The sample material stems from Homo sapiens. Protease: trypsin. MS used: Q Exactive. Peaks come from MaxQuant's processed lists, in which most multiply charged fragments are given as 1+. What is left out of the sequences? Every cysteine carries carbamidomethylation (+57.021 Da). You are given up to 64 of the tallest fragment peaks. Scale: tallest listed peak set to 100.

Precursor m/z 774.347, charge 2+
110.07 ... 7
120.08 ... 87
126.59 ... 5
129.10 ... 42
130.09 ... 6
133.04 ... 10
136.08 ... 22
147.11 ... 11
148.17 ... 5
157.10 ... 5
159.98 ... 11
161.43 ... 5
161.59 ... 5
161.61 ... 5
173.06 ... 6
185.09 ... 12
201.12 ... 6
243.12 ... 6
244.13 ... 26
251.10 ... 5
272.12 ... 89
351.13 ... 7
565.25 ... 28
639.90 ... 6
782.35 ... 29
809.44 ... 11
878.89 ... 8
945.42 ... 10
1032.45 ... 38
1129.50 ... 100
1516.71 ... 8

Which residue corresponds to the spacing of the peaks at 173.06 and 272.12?
The separation is 99.06, consistent with valine (V) at residue mass 99.07.

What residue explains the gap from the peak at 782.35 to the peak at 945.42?
The gap amounts to 163.07; the matching residue is tyrosine (Y) at residue mass 163.06.

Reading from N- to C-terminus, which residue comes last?
Lysine (K)

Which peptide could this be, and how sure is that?
GDVFPSYTCTCLK 99%

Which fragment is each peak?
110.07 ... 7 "?"
120.08 ... 87 "imm(F)"
126.59 ... 5 "?"
129.10 ... 42 "y1-H2O"
130.09 ... 6 "y1-NH3"
133.04 ... 10 "imm(C(cam))"
136.08 ... 22 "imm(Y)"
147.11 ... 11 "y1"
148.17 ... 5 "?"
157.10 ... 5 "internal-PS-CO"
159.98 ... 11 "?"
161.43 ... 5 "?"
161.59 ... 5 "?"
161.61 ... 5 "?"
173.06 ... 6 "b2"
185.09 ... 12 "internal-PS"
201.12 ... 6 "?"
243.12 ... 6 "?"
244.13 ... 26 "a3"
251.10 ... 5 "internal-SY"
272.12 ... 89 "b3"
351.13 ... 7 "?"
565.25 ... 28 "y9^2"
639.90 ... 6 "?"
782.35 ... 29 "y6"
809.44 ... 11 "?"
878.89 ... 8 "?"
945.42 ... 10 "y7"
1032.45 ... 38 "y8"
1129.50 ... 100 "y9"
1516.71 ... 8 "?"

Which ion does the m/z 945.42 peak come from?
Ion y7 is the peak at m/z 945.42: the last 7 residues (YTCTCLK), charge 1+.

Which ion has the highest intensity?
Assignment for m/z 1129.50: y9, i.e. the last 9 residues (PSYTCTCLK), charge 1+.

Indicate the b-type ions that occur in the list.
b2 and b3.